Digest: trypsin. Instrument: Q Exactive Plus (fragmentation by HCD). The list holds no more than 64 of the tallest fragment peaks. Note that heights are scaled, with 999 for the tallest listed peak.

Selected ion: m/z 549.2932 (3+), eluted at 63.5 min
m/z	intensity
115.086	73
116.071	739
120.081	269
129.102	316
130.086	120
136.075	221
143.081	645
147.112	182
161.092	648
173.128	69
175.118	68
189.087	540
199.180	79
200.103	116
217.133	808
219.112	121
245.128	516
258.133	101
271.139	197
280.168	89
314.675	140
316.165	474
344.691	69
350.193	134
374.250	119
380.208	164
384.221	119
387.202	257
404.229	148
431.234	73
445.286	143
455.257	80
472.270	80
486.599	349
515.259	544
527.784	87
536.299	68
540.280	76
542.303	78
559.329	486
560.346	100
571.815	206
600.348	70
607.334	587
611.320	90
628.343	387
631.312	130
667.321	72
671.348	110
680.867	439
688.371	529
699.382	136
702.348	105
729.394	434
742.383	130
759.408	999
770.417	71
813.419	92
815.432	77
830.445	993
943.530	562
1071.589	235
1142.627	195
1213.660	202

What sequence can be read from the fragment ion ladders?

Precursor: m/z 549.2932; charge: 3+; neutral mass: 1644.858 Da.

Reading the y ions from the C-terminus, with water plus a proton (19.018) as the start:
y1 147.112: +128.094 = K
y3 374.250: +227.138 = perhaps A + R, or L/I + N, or Q + V (order unknown)
y4 445.286: +71.036 = A
y5 559.329: +114.043 = N
y6 688.371: +129.042 = E
y7 759.408: +71.037 = A
y8 830.445: +71.037 = A
y9 943.530: +113.085 = L/I
y10 1071.589: +128.059 = Q
y11 1142.627: +71.038 = A
y12 1213.660: +71.033 = A
MH+ exceeds the last y ion by 432.21, corresponding to a stretch that the mass alone does not identify

These singly charged ions give only part of the sequence: [432.21 Da]AAQLAAENA[227.138 Da]K. I and L are not distinguished.

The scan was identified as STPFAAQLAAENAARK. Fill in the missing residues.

432.21 Da is STPF, whose residues add up to 432.201.
227.138 Da is AR, whose residues add up to 227.138.
The peptide's calculated mass is 1644.858 Da.

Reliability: confident
Peak labels: 759.41 y(7), 830.45 y(8), 217.13 int PF-28, 161.09 a(2), 143.08 int AA, 607.33 y(12)(2+), 943.53 y(9), 515.26 int PFAAQ, 189.09 b(2), 688.37 y(6), 245.13 int PF, 559.33 y(5), 316.17 int PFA, 680.87 y(13)(2+), 729.39 y(14)(2+), 628.34 int PFAAQL, 486.60 y(14)(3+), 129.10 y(1)-18, 120.08 imm. F, 387.20 int PFAA, 1071.59 y(10), 571.82 y(11)(2+), 1213.66 y(12), 271.14 int AAQ, 1142.63 y(11), 147.11 y(1), 380.21 y(7)(2+), 445.29 y(4), 742.38 y(7)-17, 219.11 int FA, 130.09 y(1)-17, 374.25 y(3), 384.22 int AAQL, 200.10 int AQ, 671.35 y(6)-17, 813.42 y(8)-17, 280.17 y(5)(2+), 527.78 y(10)-17(2+), 472.27 y(9)(2+), 542.30 y(5)-17, 115.09 int AA-28, 344.69 y(6)(2+), 536.30 y(10)(2+)